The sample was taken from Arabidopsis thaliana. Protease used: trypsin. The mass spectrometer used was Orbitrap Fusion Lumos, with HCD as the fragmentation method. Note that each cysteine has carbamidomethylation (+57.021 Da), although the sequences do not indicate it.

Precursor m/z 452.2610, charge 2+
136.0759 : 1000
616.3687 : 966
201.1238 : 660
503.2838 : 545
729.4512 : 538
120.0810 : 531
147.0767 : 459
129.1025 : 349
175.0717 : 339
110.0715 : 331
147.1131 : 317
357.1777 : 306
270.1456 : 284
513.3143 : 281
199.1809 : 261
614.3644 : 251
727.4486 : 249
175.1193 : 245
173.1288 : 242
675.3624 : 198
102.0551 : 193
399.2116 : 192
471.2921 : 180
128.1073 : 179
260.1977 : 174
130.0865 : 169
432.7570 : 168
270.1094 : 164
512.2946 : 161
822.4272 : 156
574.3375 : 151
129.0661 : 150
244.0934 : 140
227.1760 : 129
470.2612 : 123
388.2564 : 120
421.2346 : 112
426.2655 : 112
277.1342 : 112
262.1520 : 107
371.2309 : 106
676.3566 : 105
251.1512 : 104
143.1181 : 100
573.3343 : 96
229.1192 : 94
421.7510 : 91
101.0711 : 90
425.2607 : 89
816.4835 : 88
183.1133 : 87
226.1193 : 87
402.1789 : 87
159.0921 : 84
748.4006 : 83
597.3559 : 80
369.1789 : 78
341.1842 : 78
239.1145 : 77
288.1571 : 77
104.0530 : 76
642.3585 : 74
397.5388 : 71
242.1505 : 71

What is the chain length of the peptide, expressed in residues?
Number of residues: 8.

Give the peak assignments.
mz,ion
147.1131,y1 +K
260.1977,y2 +I
388.2564,y3 +Q
503.2838,y4 +D
616.3687,y5 +L
729.4512,y6 +L
816.4835,y7 +S
175.0717,b2 +SS
288.1571,b3 +L
129.1025,y1-H2O
130.0865,y1-NH3
371.2309,y3-NH3
270.1456,b3-H2O
147.0767,a2
357.1777,int LDQ
470.2612,int LLDQ
101.0711,imm Q

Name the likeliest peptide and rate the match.
SSLLDQIK
Confidence: 99%

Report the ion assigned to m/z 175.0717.
m/z 175.0717 is identified as b2, representing the first 2 residues (SS), charge 1+.

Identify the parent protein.
TSK-associating protein 1 (TSA1, F4ICX9), residues 102 to 109 (other genes whose proteins hold it: 4).

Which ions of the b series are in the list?
b2 and b3.